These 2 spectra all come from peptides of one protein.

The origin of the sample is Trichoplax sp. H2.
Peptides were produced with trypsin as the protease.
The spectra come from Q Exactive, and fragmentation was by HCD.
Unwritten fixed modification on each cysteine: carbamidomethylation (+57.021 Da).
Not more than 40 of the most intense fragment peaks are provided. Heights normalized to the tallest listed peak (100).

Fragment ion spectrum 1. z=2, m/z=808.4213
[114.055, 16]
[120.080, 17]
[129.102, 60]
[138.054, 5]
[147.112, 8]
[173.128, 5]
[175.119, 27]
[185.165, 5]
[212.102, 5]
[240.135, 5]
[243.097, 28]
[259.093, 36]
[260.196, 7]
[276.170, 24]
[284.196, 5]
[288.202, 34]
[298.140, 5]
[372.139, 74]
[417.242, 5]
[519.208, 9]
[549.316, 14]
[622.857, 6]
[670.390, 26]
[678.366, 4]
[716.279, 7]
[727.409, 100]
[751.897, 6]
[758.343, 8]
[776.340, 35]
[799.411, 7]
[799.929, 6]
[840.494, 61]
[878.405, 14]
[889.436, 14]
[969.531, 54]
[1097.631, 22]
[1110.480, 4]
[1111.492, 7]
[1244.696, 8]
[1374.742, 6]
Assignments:
y1	175.12
y2	288.20
y3	417.24
y6	670.39
y7	727.41
y8	840.49
y9	969.53
y10	1097.63
y10^2	549.32
y11	1244.70
y11^2	622.86
y13^2	751.90
b1	114.06
b2	243.10
b3	372.14
b4	519.21
b6	776.34
b7	889.44
y12-18^2	678.37
b6-18	758.34
precursor-18^2	799.41
internal GPG	212.10
internal EE	259.09
internal FK	276.17
imm(F)	120.08
Putative peptide: [Acetyl]-AEEFKEIGPGVEIR (very high, 99%)

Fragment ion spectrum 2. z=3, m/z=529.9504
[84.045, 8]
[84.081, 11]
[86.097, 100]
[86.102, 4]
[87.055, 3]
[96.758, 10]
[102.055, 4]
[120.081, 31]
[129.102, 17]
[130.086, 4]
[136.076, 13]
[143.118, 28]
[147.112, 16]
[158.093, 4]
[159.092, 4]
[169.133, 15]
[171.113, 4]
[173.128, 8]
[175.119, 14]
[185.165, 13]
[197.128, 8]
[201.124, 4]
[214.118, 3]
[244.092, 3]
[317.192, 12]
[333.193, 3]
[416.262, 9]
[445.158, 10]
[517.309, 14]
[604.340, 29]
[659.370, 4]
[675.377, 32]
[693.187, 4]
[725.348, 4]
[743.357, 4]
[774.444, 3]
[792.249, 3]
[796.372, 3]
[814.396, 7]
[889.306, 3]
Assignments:
y1	175.12
y3	317.19
y4	416.26
y5	517.31
y6	604.34
y7	675.38
y8	774.44
b2	244.09
b7	743.36
b8	814.40
y1-17	158.09
b7-18	725.35
internal AV-28	143.12
internal AV	171.11
internal TV-28	173.13
internal TV	201.12
imm(Q-17)	84.05
imm(L/I)	86.10
Putative peptide: QDILDSAAVASTVAAR (very high, 99%)

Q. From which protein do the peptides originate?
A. b(0,+)-type amino acid transporter 1 (TRIADDRAFT_35818, B3RV89, Trichoplax adhaerens).

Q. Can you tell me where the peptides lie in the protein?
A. AEEFKEIGPGVEIR (2-15), QDILDSAAVASTVAAR (286-301).

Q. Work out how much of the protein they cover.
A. They account for 30 of the protein's 504 residues (6%).